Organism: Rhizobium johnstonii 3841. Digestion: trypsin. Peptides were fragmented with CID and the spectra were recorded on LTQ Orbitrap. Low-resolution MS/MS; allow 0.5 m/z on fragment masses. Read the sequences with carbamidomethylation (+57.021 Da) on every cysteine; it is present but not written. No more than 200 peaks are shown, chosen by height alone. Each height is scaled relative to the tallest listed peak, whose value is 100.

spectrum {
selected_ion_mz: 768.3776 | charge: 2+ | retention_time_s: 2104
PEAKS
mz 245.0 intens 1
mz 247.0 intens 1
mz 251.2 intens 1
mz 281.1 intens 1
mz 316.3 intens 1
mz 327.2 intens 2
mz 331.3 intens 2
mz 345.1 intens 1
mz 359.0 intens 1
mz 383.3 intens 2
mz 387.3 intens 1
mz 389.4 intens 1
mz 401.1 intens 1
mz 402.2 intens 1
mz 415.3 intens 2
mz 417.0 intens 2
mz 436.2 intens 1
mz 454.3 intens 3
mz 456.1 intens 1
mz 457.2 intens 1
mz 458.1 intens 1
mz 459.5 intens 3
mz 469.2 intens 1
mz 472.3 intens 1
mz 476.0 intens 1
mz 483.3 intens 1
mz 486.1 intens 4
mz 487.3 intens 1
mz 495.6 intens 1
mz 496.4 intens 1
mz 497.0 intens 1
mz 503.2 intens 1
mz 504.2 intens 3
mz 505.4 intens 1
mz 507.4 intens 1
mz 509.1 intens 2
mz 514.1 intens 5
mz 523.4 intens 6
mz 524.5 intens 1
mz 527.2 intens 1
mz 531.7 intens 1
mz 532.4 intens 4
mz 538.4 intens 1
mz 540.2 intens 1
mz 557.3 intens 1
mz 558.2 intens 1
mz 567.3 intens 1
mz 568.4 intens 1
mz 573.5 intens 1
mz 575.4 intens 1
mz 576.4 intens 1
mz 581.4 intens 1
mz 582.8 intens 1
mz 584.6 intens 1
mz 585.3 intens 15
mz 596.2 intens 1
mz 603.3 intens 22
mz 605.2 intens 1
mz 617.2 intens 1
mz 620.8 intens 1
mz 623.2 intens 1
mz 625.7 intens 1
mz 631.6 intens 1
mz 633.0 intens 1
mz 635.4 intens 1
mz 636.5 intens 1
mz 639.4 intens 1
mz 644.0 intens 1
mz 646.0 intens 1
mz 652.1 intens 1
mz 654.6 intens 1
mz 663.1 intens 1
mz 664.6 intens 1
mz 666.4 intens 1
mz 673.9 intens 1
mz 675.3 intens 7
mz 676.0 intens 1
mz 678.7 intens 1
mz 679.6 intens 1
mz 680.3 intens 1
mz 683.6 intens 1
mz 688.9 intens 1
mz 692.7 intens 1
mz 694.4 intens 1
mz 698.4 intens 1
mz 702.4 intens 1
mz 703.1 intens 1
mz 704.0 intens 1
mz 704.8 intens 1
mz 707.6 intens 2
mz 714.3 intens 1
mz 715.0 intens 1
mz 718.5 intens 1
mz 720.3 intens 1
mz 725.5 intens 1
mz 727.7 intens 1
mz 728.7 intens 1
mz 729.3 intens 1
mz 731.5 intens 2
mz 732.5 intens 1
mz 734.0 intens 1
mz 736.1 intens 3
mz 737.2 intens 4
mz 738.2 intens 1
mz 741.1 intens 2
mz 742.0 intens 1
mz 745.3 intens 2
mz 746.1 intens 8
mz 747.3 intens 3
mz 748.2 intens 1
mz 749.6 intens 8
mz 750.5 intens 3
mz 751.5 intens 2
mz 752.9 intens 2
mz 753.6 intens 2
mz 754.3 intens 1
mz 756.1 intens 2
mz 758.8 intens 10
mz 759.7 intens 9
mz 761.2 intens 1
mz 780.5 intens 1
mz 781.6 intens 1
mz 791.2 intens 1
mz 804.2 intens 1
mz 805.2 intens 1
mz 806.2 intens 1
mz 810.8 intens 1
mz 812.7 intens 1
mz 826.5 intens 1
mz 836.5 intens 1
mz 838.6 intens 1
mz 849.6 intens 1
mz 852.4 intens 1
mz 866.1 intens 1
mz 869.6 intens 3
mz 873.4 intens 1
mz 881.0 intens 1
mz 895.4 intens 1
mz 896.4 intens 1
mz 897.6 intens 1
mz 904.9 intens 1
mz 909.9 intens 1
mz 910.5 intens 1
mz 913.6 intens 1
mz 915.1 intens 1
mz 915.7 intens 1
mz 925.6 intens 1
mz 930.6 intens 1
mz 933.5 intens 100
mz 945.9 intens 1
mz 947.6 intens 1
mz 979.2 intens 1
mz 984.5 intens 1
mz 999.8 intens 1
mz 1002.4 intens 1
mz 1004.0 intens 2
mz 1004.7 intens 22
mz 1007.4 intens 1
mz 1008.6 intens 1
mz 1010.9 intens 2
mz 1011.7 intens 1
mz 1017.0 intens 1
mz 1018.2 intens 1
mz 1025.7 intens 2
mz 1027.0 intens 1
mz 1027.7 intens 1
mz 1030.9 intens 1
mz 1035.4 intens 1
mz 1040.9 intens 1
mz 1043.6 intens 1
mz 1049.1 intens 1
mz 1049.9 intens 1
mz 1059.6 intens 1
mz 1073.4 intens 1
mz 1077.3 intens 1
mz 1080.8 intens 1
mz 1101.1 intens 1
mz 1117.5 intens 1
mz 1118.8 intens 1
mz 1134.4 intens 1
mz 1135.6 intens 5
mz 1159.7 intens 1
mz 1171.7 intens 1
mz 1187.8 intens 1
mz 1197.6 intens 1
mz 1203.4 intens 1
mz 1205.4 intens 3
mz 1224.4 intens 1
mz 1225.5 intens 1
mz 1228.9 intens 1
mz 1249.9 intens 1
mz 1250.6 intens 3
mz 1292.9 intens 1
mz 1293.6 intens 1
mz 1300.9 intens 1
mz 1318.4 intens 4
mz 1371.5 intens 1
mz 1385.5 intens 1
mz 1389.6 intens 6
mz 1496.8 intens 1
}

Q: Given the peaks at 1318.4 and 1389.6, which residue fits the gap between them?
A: Spacing 71.2 -> alanine (A), residue mass 71.0.

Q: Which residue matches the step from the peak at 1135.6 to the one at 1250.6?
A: Gap: 115.0 | Match: aspartate (D) | Residue mass: 115.0

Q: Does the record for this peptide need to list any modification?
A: Yes, report oxidation on M10.

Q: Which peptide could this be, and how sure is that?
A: SVVDMAPETM[Oxidation]GALAK - 0.99

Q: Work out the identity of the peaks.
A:
ion	m/z
y5	459.5
a5	504.2
b5-H2O	514.1
b5	532.4
b6-H2O	585.3
b6	603.3
y13²⁺	675.3
y7	707.6
y9	933.5
y10	1004.7
y11	1135.6
b12	1205.4
y12	1250.6
b13	1318.4
b14	1389.6

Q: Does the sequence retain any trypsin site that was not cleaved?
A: Missed sites: 0.

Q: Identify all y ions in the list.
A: y5, y7, y9, y10, y11, y12 and y13.